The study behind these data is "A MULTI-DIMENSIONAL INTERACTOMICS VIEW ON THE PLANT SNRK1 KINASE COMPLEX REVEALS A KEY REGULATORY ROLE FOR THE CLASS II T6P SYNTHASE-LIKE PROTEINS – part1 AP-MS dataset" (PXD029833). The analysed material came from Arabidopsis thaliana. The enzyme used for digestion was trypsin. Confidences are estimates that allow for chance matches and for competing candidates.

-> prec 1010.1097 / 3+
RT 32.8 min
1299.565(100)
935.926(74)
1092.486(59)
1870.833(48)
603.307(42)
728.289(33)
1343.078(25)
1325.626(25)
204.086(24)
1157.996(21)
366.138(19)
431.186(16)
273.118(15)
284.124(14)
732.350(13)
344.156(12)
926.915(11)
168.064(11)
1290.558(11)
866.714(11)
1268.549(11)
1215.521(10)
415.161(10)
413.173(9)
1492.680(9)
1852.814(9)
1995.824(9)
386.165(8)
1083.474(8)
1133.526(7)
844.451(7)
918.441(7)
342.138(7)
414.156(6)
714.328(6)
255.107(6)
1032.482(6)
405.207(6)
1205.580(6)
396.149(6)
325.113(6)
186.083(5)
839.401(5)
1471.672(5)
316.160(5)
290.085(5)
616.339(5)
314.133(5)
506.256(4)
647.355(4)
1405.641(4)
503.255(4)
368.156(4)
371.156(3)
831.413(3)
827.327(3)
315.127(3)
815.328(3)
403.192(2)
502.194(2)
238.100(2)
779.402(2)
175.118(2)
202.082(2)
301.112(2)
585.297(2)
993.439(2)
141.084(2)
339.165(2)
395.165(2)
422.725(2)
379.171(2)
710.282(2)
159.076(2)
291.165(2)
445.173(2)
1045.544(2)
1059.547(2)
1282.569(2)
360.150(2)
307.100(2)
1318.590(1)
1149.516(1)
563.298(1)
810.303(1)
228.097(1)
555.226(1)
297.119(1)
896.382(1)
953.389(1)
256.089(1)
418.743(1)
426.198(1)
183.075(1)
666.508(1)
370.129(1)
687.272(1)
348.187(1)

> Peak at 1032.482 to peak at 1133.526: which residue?
The gap amounts to 101.044; the matching residue is threonine (T) at residue mass 101.048.

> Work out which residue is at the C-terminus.
Lysine, i.e. K.

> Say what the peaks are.
291.165 is y3+; 348.187 is y4+; 405.207 is y5+; 506.256 is y6+; 603.307 is y7+; 732.350 is y8+; 831.413 is y9+; 918.441 is y10+; 1032.482 is y11+; 1133.526 is y12+; 1405.641 is y15+; 1492.680 is y16+; 1870.833 is y20+; 935.926 is y20++; 993.439 is y21++; 1092.486 is y23++; 1157.996 is y24++; 1215.521 is y25++; 1299.565 is y27++; 1343.078 is y28++; 159.076 is b2+; 273.118 is b3+; 344.156 is b4+; 431.186 is b5+; 585.297 is y7-H2O+; 1852.814 is y20-H2O+; 926.915 is y20-H2O++; 1083.474 is y23-H2O++; 1290.558 is y27-H2O++; 255.107 is b3-H2O+; 256.089 is b3-NH3+; 413.173 is b5-H2O+; 414.156 is b5-NH3+; 827.327 is b9-H2O+; 316.160 is a4+; 403.192 is a5+; 202.082 is int SN; 284.124 is int PAD; 314.133 is int PTD; 360.150 is int SNAS; 371.156 is int SPAD; 379.171 is int PGSH; 415.161 is int PADM; 445.173 is int DMPT

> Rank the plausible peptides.
  ASNASPADMPTDPGSHSSNATNSVEPTGGSGK (99%)

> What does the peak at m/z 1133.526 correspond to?
It is y12+ at m/z 1133.526: the last 12 residues (TNSVEPTGGSGK), charge 1+.

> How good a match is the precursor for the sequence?
-1.3 ppm, based on a calculated m/z of 1010.1110.

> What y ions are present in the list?
y3, y4, y5, y6, y7, y8, y9, y10, y11, y12, y15, y16, y20, y21, y23, y24, y25, y27 and y28.

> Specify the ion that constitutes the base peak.
That's y27++ at m/z 1299.565, in other words the last 27 residues (PADMPTDPGSHSSNATNSVEPTGGSGK), charge 2+.